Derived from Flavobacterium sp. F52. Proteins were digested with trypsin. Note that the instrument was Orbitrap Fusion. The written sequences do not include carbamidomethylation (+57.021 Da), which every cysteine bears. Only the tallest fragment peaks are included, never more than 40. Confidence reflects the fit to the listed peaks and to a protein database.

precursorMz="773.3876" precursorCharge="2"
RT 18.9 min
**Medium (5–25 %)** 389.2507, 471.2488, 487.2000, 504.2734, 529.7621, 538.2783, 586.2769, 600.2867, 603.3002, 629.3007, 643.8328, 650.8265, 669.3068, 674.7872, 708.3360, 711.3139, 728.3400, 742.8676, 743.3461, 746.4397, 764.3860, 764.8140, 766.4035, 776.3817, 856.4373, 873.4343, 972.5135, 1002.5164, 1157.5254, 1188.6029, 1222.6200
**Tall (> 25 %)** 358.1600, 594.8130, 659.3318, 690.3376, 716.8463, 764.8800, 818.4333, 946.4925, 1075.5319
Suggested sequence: IDELEQKGEDITR
Confidence: 99%
Elemental formula: C64H108N18O26 | Cleavages seen: 9 of 12 | From protein: Phosphate transport regulator related to PhoU (BB050_00069, A0A1G5DR99) | Neutral mass: 1544.761 Da | Order taken from the database: G8-E9, I11-R13
Annotated peaks:
mz,ion
358.1600,b(3)
389.2507,y(3)
471.2488,b(4)
487.2000,internal-DELE
504.2734,y(4)
529.7621,y(9)-NH3^2
594.8130,y(10)^2
600.2867,b(5)
650.8265,y(11)-NH3^2
659.3318,y(11)^2
690.3376,y(6)
708.3360,y(12)-NH3^2
711.3139,b(6)-NH3
716.8463,y(12)^2
728.3400,b(6)
764.3860,precursor-H2O^2
764.8800,precursor-NH3^2
818.4333,y(7)
856.4373,b(7)
946.4925,y(8)
1075.5319,y(9)
1157.5254,b(10)
1188.6029,y(10)